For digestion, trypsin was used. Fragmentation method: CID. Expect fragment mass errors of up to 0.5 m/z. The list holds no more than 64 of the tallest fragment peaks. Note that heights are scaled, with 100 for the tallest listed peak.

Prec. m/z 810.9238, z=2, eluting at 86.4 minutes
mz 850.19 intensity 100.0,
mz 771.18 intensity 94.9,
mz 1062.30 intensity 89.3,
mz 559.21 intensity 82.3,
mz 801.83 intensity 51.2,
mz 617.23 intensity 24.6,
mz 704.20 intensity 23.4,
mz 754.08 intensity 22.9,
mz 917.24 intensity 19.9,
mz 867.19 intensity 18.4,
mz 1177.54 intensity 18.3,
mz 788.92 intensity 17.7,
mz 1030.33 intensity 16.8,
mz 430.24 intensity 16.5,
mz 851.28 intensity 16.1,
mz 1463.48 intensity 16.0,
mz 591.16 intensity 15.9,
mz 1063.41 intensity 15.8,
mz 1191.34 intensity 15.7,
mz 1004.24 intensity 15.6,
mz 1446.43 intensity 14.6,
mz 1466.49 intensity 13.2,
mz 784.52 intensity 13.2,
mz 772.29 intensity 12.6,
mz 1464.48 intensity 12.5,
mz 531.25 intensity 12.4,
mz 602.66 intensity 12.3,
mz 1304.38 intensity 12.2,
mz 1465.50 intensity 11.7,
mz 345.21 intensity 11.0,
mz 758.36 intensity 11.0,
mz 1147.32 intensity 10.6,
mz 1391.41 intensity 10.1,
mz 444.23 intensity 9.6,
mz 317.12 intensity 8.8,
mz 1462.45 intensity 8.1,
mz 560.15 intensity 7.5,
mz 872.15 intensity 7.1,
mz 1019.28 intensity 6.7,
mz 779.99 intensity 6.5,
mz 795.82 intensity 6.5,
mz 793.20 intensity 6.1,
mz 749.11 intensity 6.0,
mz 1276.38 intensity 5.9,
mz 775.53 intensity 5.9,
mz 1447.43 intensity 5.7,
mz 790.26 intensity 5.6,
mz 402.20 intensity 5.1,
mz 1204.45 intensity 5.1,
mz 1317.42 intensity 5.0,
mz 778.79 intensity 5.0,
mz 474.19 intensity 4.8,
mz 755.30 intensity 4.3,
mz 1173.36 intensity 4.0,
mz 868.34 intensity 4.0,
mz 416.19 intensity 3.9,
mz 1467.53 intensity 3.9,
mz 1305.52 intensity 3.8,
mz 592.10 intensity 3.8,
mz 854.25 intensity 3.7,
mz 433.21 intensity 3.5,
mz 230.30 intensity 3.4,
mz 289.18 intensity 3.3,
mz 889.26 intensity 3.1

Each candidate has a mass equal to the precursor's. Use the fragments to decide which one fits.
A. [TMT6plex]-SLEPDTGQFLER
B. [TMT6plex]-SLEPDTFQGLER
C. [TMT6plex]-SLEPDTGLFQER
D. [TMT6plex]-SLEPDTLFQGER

Selected: B, [TMT6plex]-SLEPDTFQGLER. For the b and y ions, the match counts are 13 for A, 17 for B, 12 for C and 12 for D.

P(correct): 99%
Interpreted peaks: 289.18 = a1 | 317.12 = b1 | 402.20 = a2 | 430.24 = b2 | 474.19 = y4 | 531.25 = a3 | 559.21 = b3 | 560.15 = b3 isotope | 749.11 = y6 | 771.18 = b5 | 772.29 = b5 isotope | 801.83 = precursor-H2O++ | 850.19 = y7 | 851.28 = y7 isotope | 854.25 = b6-H2O | 872.15 = b6 | 1019.28 = b7 | 1062.30 = y9 | 1063.41 = y9 isotope | 1147.32 = b8 | 1173.36 = y10-H2O | 1191.34 = y10 | 1204.45 = b9 | 1304.38 = y11 | 1305.52 = y11 isotope | 1317.42 = b10 | 1446.43 = b11 | 1447.43 = b11 isotope